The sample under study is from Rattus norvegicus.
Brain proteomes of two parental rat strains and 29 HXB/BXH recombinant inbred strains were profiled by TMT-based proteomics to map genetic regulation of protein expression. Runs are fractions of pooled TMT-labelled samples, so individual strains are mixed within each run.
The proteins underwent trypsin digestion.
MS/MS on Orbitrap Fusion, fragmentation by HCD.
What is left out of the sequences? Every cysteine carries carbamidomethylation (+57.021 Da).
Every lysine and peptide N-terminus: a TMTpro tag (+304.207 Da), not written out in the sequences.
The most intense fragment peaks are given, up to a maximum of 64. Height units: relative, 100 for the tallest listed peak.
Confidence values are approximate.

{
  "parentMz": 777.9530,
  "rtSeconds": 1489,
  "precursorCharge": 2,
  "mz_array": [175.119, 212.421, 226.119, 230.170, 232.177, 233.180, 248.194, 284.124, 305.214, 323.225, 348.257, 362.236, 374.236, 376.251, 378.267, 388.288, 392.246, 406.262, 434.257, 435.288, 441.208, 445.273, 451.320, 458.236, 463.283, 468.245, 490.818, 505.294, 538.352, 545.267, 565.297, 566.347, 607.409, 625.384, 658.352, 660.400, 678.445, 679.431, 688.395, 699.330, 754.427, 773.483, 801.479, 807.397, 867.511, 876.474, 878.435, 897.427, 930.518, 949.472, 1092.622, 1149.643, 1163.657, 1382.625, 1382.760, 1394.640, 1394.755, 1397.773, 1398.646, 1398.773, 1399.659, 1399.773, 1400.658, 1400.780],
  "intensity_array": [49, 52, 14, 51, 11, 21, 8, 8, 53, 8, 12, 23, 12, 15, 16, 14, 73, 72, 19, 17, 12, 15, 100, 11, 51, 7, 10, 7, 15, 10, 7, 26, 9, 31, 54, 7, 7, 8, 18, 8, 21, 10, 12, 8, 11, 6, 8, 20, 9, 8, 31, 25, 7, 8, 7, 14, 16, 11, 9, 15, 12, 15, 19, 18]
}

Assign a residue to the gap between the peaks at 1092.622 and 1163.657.
Gap of 71.035 observed, consistent with residue mass 71.037 for alanine (A).

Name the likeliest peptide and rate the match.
{"SAPQIESSK": 0.99}

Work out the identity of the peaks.
305.214	cleaved tag
392.246	b1
434.257	y5 2+
435.288	a2
445.273	b2-H2O
451.320	y1
463.283	b2
468.245	int(PQIE)
538.352	y2
625.384	y3
660.400	a4
688.395	b4
754.427	y4
773.483	a5
801.479	b5
867.511	y5
930.518	b6
1092.622	y7
1163.657	y8
Further peaks fit a co-eluting peptide: AENYDISPADR, charge 2, m/z 777.89; its peaks: y1 175.119, y4 458.236, b2 505.294, y5 545.267, y6 658.352, b5 897.427